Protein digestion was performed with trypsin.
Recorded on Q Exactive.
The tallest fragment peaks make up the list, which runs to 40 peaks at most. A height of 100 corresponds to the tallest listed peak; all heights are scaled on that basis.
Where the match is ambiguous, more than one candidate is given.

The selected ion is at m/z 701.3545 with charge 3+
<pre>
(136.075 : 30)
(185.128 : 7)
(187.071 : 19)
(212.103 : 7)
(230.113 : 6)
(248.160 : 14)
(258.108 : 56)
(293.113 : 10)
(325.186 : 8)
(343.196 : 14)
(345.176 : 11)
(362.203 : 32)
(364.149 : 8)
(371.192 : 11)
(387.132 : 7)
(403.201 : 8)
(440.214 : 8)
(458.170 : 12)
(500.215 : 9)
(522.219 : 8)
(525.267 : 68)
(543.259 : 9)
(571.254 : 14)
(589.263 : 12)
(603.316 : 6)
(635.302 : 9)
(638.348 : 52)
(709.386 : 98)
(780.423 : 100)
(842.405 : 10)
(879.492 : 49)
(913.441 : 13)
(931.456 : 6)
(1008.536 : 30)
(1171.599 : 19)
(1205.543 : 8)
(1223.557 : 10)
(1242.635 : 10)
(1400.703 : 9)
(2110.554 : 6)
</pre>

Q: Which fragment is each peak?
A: imm Y (136.08) | int(AL) (185.13) | b2 (187.07) | a3 (230.11) | y2 (248.16) | b3 (258.11) | int(YE) (293.11) | a4 (343.20) | y3-NH3 (345.18) | y3 (362.20) | int(AYE) (364.15) | b4 (371.19) | int(ALSM) (403.20) | b5-H2O (440.21) | y4 (525.27) | b6-H2O (571.25) | b6 (589.26) | y5 (638.35) | y6 (709.39) | y7 (780.42) | b9-H2O (842.41) | y8 (879.49) | b10-H2O (913.44) | b10 (931.46) | y9 (1008.54) | y10 (1171.60) | b12-H2O (1205.54) | b12 (1223.56) | y11 (1242.64) | y13 (1400.70)

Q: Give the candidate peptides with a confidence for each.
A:
1. ADALSMIGTAYEVAALYNTK (prob. 99%)